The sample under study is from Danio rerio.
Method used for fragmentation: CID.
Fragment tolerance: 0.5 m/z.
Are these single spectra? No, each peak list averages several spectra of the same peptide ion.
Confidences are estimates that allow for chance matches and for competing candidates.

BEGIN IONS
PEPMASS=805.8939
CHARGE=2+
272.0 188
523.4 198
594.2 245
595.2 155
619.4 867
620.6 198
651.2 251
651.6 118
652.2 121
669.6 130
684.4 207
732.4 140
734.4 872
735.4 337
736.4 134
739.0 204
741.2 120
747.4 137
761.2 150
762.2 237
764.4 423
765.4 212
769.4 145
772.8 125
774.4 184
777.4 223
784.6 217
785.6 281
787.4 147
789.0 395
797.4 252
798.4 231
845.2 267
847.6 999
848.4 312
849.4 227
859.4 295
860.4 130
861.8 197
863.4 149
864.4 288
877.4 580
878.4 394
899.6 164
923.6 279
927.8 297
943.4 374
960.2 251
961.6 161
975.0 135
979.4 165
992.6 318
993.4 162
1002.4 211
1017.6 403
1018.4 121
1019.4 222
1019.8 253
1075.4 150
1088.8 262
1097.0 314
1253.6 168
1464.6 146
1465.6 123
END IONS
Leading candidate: DM(ox)MEAGILDPYLVK, probability 65% or DMM(ox)EAGILDPYLVK, probability 35%
Same sequence; the site is what is uncertain.
Peak assignments (first sequence): 619.4 (y5+), 734.4 (y6+), 847.6 (y7+), 1017.6 (y9+), 1088.8 (y10+), 594.2 (b5+), 651.2 (b6+), 764.4 (b7+), 877.4 (b8+), 992.6 (b9+), 1464.6 (b13+), 859.4 (b8-H2O+), 620.6 (y5+ 13C), 735.4 (y6+ 13C), 765.4 (b7+ 13C), 848.4 (y7+ 13C), 860.4 (b8-H2O+ 13C), 878.4 (b8+ 13C), 993.4 (b9+ 13C), 1018.4 (y9+ 13C), 1465.6 (b13+ 13C)